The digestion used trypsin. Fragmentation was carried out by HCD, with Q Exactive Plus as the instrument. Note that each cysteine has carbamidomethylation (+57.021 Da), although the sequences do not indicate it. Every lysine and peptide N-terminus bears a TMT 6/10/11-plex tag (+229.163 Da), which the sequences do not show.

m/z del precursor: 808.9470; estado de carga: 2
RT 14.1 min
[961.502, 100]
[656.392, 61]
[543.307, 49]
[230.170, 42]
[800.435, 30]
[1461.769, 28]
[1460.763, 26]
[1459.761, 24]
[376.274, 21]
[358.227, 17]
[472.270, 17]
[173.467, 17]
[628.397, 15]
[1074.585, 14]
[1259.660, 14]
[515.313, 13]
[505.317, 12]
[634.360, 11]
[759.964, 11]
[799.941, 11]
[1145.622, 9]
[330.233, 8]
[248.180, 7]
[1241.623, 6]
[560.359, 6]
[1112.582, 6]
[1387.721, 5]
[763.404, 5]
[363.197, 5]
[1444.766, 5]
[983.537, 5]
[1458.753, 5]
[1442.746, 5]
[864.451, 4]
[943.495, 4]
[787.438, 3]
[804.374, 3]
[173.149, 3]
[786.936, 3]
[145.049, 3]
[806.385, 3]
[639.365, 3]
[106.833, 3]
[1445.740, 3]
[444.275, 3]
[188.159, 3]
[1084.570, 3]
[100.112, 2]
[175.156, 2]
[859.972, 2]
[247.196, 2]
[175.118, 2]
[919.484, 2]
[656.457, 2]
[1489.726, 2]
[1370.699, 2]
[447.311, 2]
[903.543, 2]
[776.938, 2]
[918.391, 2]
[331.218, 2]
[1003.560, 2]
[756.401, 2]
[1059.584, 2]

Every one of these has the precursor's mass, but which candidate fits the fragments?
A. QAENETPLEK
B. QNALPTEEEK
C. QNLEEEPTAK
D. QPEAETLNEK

QNALPTEEEK, choice B. b and y ions matched in the spectrum: 7 for A, 16 for B, 7 for C and 6 for D.

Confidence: very strong
Marked peaks:
- y6+, 961.502
- b4+, 656.392
- b3+, 543.307
- intact tag, 230.170
- precursor-NH3++, 800.435
- y1+, 376.274
- b1+, 358.227
- b2+, 472.270
- a4+, 628.397
- y7+, 1074.585
- y9+, 1259.660
- a3+, 515.313
- y2+, 505.317
- y3+, 634.360
- precursor-H2O++, 799.941
- y8+, 1145.622
- a1+, 330.233
- b9+, 1241.623
- b8+, 1112.582
- y4+, 763.404
- b7+, 983.537
- y5+, 864.451
- y6-H2O+, 943.495
- b4-NH3+, 639.365
- a2+, 444.275